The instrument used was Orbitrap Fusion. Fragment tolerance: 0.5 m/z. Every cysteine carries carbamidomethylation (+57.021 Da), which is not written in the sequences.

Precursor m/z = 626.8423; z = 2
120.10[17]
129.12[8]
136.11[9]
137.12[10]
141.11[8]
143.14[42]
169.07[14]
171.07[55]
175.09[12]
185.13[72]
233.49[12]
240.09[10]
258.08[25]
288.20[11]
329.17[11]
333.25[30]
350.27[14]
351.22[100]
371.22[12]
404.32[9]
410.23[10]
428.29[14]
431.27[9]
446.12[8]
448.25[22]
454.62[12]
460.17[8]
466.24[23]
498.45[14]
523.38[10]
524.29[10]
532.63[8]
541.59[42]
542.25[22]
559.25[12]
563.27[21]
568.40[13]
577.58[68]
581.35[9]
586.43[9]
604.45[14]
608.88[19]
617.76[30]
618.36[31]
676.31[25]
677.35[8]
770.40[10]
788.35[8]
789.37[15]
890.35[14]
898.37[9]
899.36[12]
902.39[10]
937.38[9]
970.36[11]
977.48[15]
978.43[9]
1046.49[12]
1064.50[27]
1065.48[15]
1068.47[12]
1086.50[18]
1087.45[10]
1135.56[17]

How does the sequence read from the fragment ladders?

Precursor record: m/z 626.8423 | charge 2+ | neutral mass 1251.670 Da.

y ladder, starting at 19.018 for water plus a proton, read from the C-terminus:
y(n) 185.13: +166.11 = an unresolved gap
y(n) 351.22: +166.09 = an unresolved gap
y(n) 466.24: +115.02 = D
y(n) 581.35: +115.11 = D
Intact peptide (MH+) less the final y ion: 671.33 = an unresolved gap

b series | from N-terminus | start H+ (1.007):
b2 171.07: +170.06 = possibly A + V, or G + L/I (order not shown)
b3 258.08: +87.01 = S
b5 446.12: +188.04 = possibly G + M, or S + T (order not shown)
b6 559.25: +113.13 = L/I
b(n) 902.39: +343.14 = an unresolved gap
b(n) 1068.47: +166.08 = an unresolved gap
The gap from the last b ion to the whole peptide (MH+, less water) is 166.20, which corresponds to an unresolved gap

The complement of y 581.35 lies 113.08 from b 559.25: L/I

Together the steps give [gap 170.06]S[gap 188.04]LLDD[gap 166.08][gap 166.11], with each open stretch written as its mass. L stands for leucine or isoleucine, which have the same mass.

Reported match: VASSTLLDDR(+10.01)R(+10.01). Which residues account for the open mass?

170.06 = VA (calculated 170.106)
188.04 = ST (calculated 188.080)
166.08 = R(+10.01) (calculated 166.109)
166.11 = R(+10.01) (calculated 166.109)
Calculated mass 1251.669 Da; observed 1251.670 Da.

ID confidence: 99%
Matched peaks: 143.14 -> a2+, 171.07 -> b2+, 185.13 -> y1+, 240.09 -> b3-H2O+, 258.08 -> b3+, 333.25 -> y2-H2O+, 351.22 -> y2+, 404.32 -> y6++, 428.29 -> b5-H2O+, 446.12 -> b5+, 448.25 -> y3-H2O+, 466.24 -> y3+, 498.45 -> y8++, 541.59 -> y9++, 559.25 -> b6+, 563.27 -> y4-H2O+, 577.58 -> y10++, 581.35 -> y4+, 617.76 -> prec-H2O++, 676.31 -> y5-H2O+, 902.39 -> b9+, 977.48 -> y8-H2O+, 978.43 -> y8-H2O+ M+1, 1064.50 -> y9-H2O+, 1068.47 -> b10+, 1135.56 -> y10-H2O+